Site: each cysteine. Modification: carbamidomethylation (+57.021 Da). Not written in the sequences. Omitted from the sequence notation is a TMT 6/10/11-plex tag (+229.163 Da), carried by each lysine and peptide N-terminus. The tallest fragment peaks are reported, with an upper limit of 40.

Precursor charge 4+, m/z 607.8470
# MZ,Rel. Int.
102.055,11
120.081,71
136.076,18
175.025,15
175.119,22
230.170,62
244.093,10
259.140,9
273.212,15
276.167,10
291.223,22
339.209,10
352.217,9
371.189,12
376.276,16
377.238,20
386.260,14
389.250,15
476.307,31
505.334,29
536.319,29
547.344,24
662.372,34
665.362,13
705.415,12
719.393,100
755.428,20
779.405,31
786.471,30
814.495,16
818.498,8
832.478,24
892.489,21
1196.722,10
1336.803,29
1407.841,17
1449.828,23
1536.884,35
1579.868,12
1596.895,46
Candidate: FVADGIFKAELNEFLTR
Estimated confidence: 0.99
Runners-up: none found
Modified residues: only the fixed ones
Precursor mass error: +0.9 ppm
Matched intensity: 77%
Cleavages seen: 16 of 16
From protein: Small ribosomal subunit protein uS3 (RPS3, P23396)
Residues: 11-27
Stretches of unproven order: none
Fragment matches: 719.393: b5; 120.081: immonium F; 230.170: cleaved tag; 1596.895: y11; 1536.884: b10; 662.372: b4; 779.405: y6; 476.307: b2; 536.319: y4; 1336.803: b8; 505.334: internal-FK; 832.478: b6; 547.344: b3; 1449.828: y10; 175.119: y1; 892.489: y7; 377.238: b1; 1407.841: b9; 389.250: y3; 665.362: y5; 1579.868: y11-NH3; 705.415: internal-FKAE; 102.055: immonium E; 276.167: y2; 244.093: internal-NE; 259.140: y2-NH3

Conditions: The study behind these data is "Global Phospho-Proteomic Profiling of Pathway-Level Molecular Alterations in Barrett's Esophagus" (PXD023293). This one is from Homo sapiens. Sample details: material: esophageal biopsy; multiplexed: Barrett's esophagus, paired adjacent normal and non-Barrett's control biopsies. Digested with trypsin. The spectra were recorded on Q Exactive HF-X. Charge deconvolution was applied to those fragments whose charge was readable.